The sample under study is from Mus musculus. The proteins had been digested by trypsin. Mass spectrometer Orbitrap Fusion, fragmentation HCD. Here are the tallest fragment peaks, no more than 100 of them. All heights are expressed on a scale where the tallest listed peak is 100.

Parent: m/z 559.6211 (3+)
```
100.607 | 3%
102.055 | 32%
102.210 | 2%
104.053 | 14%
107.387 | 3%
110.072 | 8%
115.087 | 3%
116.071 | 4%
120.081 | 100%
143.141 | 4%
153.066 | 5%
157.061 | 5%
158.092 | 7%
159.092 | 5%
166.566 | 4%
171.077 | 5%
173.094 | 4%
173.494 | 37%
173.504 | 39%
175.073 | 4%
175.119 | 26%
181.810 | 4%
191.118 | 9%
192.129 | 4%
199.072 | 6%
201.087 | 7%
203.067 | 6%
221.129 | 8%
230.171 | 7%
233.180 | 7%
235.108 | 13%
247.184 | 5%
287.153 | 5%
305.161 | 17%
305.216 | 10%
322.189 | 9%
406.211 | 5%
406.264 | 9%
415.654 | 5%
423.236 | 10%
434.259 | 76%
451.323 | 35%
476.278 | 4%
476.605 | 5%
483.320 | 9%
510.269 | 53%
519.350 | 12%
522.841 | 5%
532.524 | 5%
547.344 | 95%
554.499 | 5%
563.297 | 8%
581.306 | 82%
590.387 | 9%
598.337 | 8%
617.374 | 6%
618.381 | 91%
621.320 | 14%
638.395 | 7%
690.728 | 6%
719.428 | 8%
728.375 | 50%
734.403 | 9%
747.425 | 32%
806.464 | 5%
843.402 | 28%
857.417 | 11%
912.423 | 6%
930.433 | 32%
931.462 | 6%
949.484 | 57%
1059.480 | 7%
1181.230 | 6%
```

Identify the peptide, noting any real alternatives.
1. [TMTpro]-ELAESDFASTFR - near certain

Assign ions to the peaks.
y1 +R = 175.119, y2 +F = 322.189, y3 +T = 423.236, y4 +S = 510.269, y5 +A = 581.306, y6 +F = 728.375, y7 +D = 843.402, y8 +S = 930.433, y9 +E = 1059.480, b1 +[TMTpro]-E = 434.259, b2 +L = 547.344, b3 +A = 618.381, b4 +E = 747.425, b6 +SD = 949.484, y1-17 = 158.092, y2-17 = 305.161, y3-17 = 406.211, y5-18 = 563.297, y8-18 = 912.423, a1 = 406.264, a2 = 519.350, a3 = 590.387, a4 = 719.428, internal AE-28 = 173.094, internal SD-28 = 175.073, internal AE = 201.087, internal SD = 203.067, imm. E = 102.055, imm. F = 120.081, cleaved tag = 305.216

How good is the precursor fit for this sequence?
We calculate m/z 559.6199, so the error is +2.2 ppm.

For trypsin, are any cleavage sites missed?
Missed sites: 0.

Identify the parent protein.
COP9 signalosome complex subunit 7a (Cops7a, Q9CZ04), residues 54 to 65.